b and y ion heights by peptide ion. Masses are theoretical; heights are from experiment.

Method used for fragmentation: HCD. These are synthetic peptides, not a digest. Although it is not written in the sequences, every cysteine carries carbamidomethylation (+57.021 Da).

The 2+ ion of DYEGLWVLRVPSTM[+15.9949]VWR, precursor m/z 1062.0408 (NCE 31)
175.119 749 y1
465.162 500 b4
578.246 250 b5
858.474 500 y14++
1004.527 999 y16++

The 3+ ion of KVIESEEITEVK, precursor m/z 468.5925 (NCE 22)
147.113 94 y1
238.639 62 y4++
246.181 156 y2
295.181 187 y5++
341.255 156 b3
375.224 187 y3
467.740 62 y8++
470.297 312 b4
476.271 999 y4
515.277 62 b9++
557.329 250 b5
589.356 718 y5
686.372 437 b6
718.398 531 y6
815.415 687 b7
847.441 62 y7
928.499 62 b8

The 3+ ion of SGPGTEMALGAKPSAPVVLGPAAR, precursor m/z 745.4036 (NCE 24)
145.061 65 b2
242.114 65 b3
299.135 152 b4
400.183 130 b5
414.246 261 y4
440.274 608 y9++
471.267 999 y5
475.793 43 y10++
529.225 109 b6
567.835 478 y12++
584.352 543 y6
599.300 43 b13++
631.883 217 y13++
660.266 87 b7
667.401 87 y14++
678.335 87 b15++
683.420 434 y7
695.912 717 y15++
726.861 43 b16++
731.303 152 b8
752.454 478 y16++
776.395 109 b17++
782.488 109 y8
787.972 456 y17++
825.930 152 b18++
844.387 174 b9
853.493 521 y18++
879.541 543 y9
882.472 109 b19++
901.408 43 b10
910.982 22 b20++
918.014 500 y19++
950.578 43 y10
968.538 217 y20++
972.445 130 b11
997.049 239 y21++
1037.610 43 y11
1045.575 109 y22++
1100.541 65 b12
1134.663 326 y12
1355.662 130 b15

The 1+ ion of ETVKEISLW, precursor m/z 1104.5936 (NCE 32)
231.098 120 b2
330.166 170 b3
458.261 430 b4
518.297 40 y4
587.304 999 b5
700.388 559 b6
775.435 210 y6
787.420 260 b7
900.504 230 b8

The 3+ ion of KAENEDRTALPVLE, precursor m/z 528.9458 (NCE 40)
148.060 969 y1
200.139 50 b2
261.145 460 y2
329.182 40 b3
422.201 40 b7++
472.725 80 b8++
508.244 549 b9++
564.786 999 b10++
613.312 619 b11++
662.846 110 b12++
687.294 30 b6
843.396 10 b7
944.443 20 b8
1015.480 110 b9
1128.564 260 b10
1324.686 10 b12

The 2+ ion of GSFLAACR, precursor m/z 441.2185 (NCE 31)
145.061 20 b2
175.119 100 y1
292.129 40 b3
335.150 40 y2
406.187 260 y3
477.224 999 y4
590.308 629 y5
737.376 110 y6

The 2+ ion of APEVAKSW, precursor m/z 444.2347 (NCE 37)
169.097 420 b2
205.097 330 y1
292.129 440 y2
298.140 240 b3
397.208 240 b4
408.716 999 y7++
420.224 509 y3
468.245 30 b5
491.261 589 y4
590.330 569 y5
683.372 40 b7
719.372 529 y6
816.425 40 y7

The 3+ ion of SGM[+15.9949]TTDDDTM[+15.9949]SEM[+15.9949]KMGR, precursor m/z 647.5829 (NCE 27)
145.061 46 b2
292.096 195 b3
393.144 80 b4
427.697 57 y7++
551.738 126 y9++
609.252 103 y10++
666.765 207 y11++
724.279 402 y12++
774.802 620 y13++
825.326 999 y14++
854.386 69 y7

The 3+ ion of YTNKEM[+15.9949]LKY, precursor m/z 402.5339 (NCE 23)
182.081 50 y1
265.118 70 b2
310.176 20 y2
414.220 30 y6++
423.260 20 y3
471.242 519 y7++
512.760 80 b8++
521.766 999 y8++
570.296 20 y4
699.338 40 y5
827.433 30 y6

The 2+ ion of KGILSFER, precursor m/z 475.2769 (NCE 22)
175.119 220 y1
186.124 100 b2
299.208 200 b3
304.162 10 y2
412.292 190 b4
451.230 80 y3
499.324 40 b5
538.262 370 y4
646.392 20 b6
651.346 340 y5
764.430 150 y6
775.435 110 b7
821.452 999 y7

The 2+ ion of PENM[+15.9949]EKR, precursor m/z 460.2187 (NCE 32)
175.119 999 y1
227.103 717 b2
303.214 552 y2
341.146 141 b3
693.335 835 y5
822.377 917 y6

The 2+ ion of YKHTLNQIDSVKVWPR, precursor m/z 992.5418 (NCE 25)
272.172 140 y2
292.166 50 b2
429.224 110 b3
458.251 220 y3
530.272 60 b4
557.319 50 y4
643.356 120 b5
685.414 100 y5
757.399 40 b6
778.433 40 y13++
846.963 999 y14++
871.515 260 y7
885.458 50 b7
911.010 60 y15++
986.542 90 y8
998.542 70 b8
1099.626 120 y9
1113.569 130 b9
1227.684 80 y10
1341.727 210 y11
1427.764 50 b12
1454.811 80 y12
1526.833 80 b13
1555.859 90 y13
1712.912 50 b14

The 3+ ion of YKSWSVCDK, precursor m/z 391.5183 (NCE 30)
147.113 300 y1
211.589 10 y3++
261.123 40 y4++
262.140 320 y2
283.142 10 b4++
292.166 100 b2
379.198 50 b3
422.170 999 y3
505.242 120 y8++
521.239 350 y4
565.277 10 b4
608.271 270 y5
652.309 50 b5
794.350 60 y6
881.382 90 y7